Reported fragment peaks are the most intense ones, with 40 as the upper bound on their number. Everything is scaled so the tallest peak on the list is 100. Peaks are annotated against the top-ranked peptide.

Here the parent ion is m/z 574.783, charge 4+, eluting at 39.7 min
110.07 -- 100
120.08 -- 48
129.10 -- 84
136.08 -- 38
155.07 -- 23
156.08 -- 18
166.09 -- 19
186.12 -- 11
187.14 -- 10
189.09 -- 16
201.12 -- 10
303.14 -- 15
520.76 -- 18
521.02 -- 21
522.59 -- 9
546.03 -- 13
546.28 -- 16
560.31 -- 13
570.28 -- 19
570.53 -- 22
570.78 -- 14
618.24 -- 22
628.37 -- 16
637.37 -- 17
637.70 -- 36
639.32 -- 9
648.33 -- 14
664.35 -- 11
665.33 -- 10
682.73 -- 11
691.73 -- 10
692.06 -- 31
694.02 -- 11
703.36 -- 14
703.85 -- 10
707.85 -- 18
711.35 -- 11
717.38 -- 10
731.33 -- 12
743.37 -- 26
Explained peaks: H immonium = 110.07 | F immonium = 120.08 | y12²⁺ = 743.37 | parent-NH3⁴⁺ = 570.53 | y5 = 618.24 | y17⁴⁺ 13C = 521.02 | parent-H2O⁴⁺ = 570.28 | y1 = 166.09 | y17⁴⁺ = 520.76 | y11²⁺ = 707.85 | a2 = 189.09 | y18⁴⁺ 13C = 546.28 | y2 = 303.14 | y16³⁺ = 648.33 | parent-NH3⁴⁺ 13C = 570.78 | y18⁴⁺ = 546.03 | y6 = 731.33 | y17³⁺ = 694.02 | b17³⁺ = 665.33 | b12-NH3²⁺ = 717.38 | y10²⁺ = 639.32 | b13³⁺ = 522.59
Rank 1: DTHKSEIAHRFKDLGEEHF (0.99)
Chemical formula: C101H150N30O32; Intensity explained: 55%; Cleavages seen: 10 of 18; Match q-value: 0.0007; From protein: Albumin (ALB, P02769); Taxon: Bos taurus

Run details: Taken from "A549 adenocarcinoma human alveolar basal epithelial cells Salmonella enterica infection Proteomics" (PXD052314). The study's record names Escherichia coli and Homo sapiens. Experimental condition: strain: A549; material: cells. Data were acquired on peptides that had not been treated with a protease. Acquisition details: instrument Orbitrap Exploris 480, fragmentation HCD.